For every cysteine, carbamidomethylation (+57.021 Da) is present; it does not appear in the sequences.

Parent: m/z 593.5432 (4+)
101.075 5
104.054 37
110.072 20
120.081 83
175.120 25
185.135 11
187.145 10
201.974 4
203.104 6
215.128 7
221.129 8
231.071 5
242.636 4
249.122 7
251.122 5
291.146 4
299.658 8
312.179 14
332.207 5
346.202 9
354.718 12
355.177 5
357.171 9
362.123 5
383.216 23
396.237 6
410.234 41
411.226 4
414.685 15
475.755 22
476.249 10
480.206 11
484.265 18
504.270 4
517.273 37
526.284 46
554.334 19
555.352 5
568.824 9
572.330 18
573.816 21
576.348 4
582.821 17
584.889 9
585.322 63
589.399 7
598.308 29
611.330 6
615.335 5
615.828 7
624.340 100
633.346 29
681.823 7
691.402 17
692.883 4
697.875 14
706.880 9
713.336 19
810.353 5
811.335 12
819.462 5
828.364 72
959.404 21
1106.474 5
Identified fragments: {"y1": 175.120, "y2": 312.179, "y3": 383.216, "y4": 484.265, "y4 2+": 242.636, "y5": 598.308, "y5 2+": 299.658, "y6": 713.336, "y6 2+": 357.171, "y7": 828.364, "y7 2+": 414.685, "y8": 959.404, "y8 2+": 480.206, "y9": 1106.474, "b3 2+": 185.135, "b6": 691.402, "b6 2+": 346.202, "b7": 819.462, "b7 2+": 410.234, "b8 2+": 475.755, "b9 2+": 526.284, "b10 2+": 582.821, "b11 2+": 633.346, "b12 2+": 706.880, "y5-NH3 2+": 291.146, "y7-H2O": 810.353, "y7-NH3": 811.335, "b9-H2O 2+": 517.273, "b10-H2O 2+": 573.816, "b11-H2O 2+": 624.340, "b12-H2O 2+": 697.875, "M immonium": 104.054, "H immonium": 110.072, "F immonium": 120.081}
Potential peptides:
- RVLGQHQMTITFMN[Deamidated]DNTAHR, almost certain
Chemical formula: C99H159N33O31S2 | Precursor mass error: +4.9 ppm | Protein match: Zona pellucida sperm-binding protein 2 (ZP2, Q9BH10) | Location: 105-124 | Order not shown by the fragments: R1-L3, G4-H6

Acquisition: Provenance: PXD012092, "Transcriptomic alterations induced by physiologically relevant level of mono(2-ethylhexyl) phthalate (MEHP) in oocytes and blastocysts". The sample was taken from Bos taurus. The sample: material: in vitro matured oocytes (pool of 200). Peptides were generated by digestion with trypsin. Acquisition was done on Q Exactive.